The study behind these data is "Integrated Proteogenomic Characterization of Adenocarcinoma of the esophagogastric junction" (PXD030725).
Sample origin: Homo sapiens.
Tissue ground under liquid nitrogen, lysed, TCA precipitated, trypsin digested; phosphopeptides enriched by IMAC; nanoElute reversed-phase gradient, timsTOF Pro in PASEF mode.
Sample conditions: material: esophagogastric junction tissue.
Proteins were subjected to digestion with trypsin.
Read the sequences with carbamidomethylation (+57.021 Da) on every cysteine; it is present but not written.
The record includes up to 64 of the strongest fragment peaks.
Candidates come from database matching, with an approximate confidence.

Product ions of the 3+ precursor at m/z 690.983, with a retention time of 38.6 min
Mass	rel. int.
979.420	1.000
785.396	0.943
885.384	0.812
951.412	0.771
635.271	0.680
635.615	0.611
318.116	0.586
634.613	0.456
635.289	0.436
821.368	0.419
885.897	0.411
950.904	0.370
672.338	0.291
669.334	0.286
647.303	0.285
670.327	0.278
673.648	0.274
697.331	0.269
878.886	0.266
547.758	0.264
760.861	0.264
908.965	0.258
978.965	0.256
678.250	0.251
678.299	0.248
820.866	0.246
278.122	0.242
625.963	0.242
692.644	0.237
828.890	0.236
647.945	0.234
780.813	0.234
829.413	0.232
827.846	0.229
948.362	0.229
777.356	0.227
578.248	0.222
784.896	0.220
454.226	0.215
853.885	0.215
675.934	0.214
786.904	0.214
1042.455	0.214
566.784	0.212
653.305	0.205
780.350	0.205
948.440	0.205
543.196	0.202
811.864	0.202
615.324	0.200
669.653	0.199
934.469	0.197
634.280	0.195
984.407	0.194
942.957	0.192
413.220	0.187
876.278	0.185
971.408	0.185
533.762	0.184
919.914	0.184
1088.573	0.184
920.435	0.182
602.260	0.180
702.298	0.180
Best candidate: LGMESCGIHETTFNSIM[Oxidation]K (0.70)
Measured neutral mass: 2069.927 Da
Assignments:
678.250: b6
697.331: y12++
777.356: y13++
780.813: b14-NH3++
811.864: y14-H2O++
820.866: y14++
821.368: y14++ iso1
885.384: y15++
950.904: y16++
951.412: y16++ iso1
979.420: y17++